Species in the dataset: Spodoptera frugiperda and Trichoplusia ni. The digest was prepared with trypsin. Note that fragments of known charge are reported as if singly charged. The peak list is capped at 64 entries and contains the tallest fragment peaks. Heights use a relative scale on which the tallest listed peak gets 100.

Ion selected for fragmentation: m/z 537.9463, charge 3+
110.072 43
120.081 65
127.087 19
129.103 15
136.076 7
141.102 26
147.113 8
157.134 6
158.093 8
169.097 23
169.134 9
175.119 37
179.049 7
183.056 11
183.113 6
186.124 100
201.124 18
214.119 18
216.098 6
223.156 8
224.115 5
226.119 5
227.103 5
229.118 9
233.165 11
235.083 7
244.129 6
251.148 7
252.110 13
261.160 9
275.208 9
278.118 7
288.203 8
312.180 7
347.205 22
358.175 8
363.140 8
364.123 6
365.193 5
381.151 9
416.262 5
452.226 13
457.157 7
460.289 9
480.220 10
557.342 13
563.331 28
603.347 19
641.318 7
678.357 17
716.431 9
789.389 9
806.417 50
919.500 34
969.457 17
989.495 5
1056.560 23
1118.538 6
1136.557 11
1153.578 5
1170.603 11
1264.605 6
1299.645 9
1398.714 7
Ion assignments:
y1 +R	175.119
y2 +L	288.203
y3 +Q	416.262
y4 +F	563.331
y5 +D	678.357
y7 +IQ	919.500
y8 +H	1056.560
y9 +N	1170.603
y10 +E	1299.645
y11 +V	1398.714
b2 +NV	214.119
b7	806.417
y1-NH3	158.093
y9-NH3	1153.578
y10-H2O²⁺	641.318
b7-NH3	789.389
a2	186.124
internal-VE-CO	201.124
internal-NH-CO	224.115
internal-VE	229.118
internal-NH	252.110
internal-ENH-H2O	363.140
internal-NHI	365.193
internal-ENH	381.151
internal-VENH	480.220
imm(H)	110.072
imm(F)	120.081
Possible identities:
#1 NVVENHIQDFQLR, 0.99
Chemical formula: C70H110N22O22 | Theoretical neutral mass: 1610.8165 Da | Share of listed intensity explained: 60% | Backbone bonds with an ion: 11 of 12 | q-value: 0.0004 | Neutral mass: 1610.817 Da | Order not shown by the fragments: N1-V2